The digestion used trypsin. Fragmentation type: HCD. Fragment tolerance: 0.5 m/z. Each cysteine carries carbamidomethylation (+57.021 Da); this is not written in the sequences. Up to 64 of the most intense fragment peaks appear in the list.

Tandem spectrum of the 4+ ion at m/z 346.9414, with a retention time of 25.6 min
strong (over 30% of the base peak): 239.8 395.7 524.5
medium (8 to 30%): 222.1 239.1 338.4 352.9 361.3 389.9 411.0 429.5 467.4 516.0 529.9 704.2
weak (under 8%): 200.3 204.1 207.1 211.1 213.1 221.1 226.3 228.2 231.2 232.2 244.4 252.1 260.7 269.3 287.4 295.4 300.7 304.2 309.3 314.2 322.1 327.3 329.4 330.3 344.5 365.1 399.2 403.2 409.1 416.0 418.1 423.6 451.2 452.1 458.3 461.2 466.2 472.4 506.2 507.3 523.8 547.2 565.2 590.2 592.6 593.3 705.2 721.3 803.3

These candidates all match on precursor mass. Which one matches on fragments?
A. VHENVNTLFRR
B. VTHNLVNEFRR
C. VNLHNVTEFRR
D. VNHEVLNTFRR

It is B, VTHNLVNEFRR. Tally of matched b and y ions: 4 for A, 15 for B, 8 for C and 5 for D.

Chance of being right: 99%
Matched peaks: 239.8 [y3^2], 338.4 [b3], 361.3 [y5^2], 389.9 [b7^2], 395.7 [y9^3], 411.0 [y6^2], 429.5 [y10^3], 467.4 [y7^2], 524.5 [y8^2], 565.2 [b5], 721.3 [y5]